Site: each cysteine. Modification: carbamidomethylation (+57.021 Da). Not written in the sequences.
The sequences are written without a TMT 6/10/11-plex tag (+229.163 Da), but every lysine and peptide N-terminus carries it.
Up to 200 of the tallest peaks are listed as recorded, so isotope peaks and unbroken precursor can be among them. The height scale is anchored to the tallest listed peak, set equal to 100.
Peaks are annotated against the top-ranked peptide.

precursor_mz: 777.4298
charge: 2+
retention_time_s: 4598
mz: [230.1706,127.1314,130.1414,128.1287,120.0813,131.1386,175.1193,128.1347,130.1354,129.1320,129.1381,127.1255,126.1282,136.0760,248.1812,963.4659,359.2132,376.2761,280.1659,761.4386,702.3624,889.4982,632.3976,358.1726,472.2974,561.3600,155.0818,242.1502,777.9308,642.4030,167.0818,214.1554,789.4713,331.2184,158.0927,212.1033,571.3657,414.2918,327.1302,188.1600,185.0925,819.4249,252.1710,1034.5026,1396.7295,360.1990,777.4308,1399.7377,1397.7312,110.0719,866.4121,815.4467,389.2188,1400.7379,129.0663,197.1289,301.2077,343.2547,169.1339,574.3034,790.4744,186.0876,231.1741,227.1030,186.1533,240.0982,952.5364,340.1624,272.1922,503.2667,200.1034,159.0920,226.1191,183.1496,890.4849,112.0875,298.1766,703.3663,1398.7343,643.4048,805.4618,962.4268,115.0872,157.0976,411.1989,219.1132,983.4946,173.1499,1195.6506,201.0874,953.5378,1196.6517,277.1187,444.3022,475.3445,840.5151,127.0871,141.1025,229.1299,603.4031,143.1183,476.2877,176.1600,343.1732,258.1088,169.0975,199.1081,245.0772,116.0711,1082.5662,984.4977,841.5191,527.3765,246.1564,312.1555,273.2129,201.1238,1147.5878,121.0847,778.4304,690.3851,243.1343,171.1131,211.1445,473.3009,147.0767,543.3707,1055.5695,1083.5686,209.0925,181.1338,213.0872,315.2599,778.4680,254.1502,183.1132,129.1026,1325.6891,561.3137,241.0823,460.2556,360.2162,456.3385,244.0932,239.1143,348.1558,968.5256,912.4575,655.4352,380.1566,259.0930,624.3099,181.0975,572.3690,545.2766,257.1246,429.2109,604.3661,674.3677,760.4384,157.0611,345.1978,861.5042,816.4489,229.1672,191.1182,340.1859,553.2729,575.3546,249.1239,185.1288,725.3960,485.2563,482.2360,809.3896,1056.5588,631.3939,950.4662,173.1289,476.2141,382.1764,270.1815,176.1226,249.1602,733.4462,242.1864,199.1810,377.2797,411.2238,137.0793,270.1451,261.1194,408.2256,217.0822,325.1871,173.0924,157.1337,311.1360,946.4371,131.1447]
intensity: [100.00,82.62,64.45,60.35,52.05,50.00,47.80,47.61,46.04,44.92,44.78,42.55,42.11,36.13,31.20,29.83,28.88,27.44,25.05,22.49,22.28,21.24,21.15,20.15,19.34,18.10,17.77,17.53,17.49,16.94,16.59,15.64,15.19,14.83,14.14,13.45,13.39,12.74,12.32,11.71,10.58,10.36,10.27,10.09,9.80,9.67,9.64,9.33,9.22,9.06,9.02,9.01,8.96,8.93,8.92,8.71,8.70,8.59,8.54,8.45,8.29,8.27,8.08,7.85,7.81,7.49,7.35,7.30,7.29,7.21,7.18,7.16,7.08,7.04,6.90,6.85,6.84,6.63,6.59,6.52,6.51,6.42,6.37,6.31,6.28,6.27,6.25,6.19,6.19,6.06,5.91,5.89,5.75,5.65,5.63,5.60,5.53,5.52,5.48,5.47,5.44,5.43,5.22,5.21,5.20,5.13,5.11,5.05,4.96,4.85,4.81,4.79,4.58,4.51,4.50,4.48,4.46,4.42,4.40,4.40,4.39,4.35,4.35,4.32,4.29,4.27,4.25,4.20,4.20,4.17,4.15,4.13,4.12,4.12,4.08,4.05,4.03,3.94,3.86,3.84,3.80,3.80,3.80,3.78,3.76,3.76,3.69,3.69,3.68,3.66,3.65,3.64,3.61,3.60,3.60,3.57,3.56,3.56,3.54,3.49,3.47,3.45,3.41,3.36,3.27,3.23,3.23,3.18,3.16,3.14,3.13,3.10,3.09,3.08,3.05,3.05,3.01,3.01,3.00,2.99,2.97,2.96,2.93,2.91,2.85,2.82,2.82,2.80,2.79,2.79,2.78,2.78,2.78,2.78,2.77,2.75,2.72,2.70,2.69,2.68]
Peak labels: 175.1193 y(1)+; 246.1564 y(2)+; 360.1990 y(3)+; 912.4575 y(7)+; 983.4946 y(8)+; 1082.5662 y(9)+; 1195.6506 y(10)+; 359.2132 b(1)+; 472.2974 b(2)+; 571.3657 b(3)+; 642.4030 b(4)+; 789.4713 b(5)+; 952.5364 b(6)+; 158.0927 y(1)-NH3+; 229.1299 y(2)-NH3+; 343.1732 y(3)-NH3+; 331.2184 a(1)+; 444.3022 a(2)+; 543.3707 a(3)+; 777.4308 parent++; 382.1764 internal AFY; 112.0875 imm. R-NH3; 120.0813 imm. F; 136.0760 imm. Y; 230.1706 tag ion; 126.1282 tag reporter; 127.1255 tag reporter; 127.1314 tag reporter; 128.1287 tag reporter; 128.1347 tag reporter; 129.1320 tag reporter; 129.1381 tag reporter; 130.1354 tag reporter; 130.1414 tag reporter; 131.1386 tag reporter; 131.1447 tag reporter; 121.0847 imm. F iso1; 137.0793 imm. Y iso1; 176.1226 y(1)+ iso1; 231.1741 tag ion iso1; 360.2162 b(1)+ iso1; 473.3009 b(2)+ iso1; 572.3690 b(3)+ iso1; 643.4048 b(4)+ iso1; 777.9308 parent++ iso1; 778.4304 parent++ iso2; 790.4744 b(5)+ iso1; 953.5378 b(6)+ iso1; 984.4977 y(8)+ iso1; 1083.5686 y(9)+ iso1; 1196.6517 y(10)+ iso1
Match: ELVAFYLENAR (confidence 99%)
Formula: C69[13C]4H113N16[15N]O20
Monoisotopic mass: 1552.8452 Da
Intensity explained: 51%
Backbone bonds with an ion: 9 of 10
Protein's organism: Synechococcus elongatus
Observed mass: 1552.845 Da

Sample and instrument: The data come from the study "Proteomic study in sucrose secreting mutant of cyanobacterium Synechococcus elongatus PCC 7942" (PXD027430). Source organism: Synechococcus elongatus PCC 7942 = FACHB-805. Recorded for this sample: strain: PCC 7942. For digestion, trypsin was used. Spectrometer: Q Exactive HF.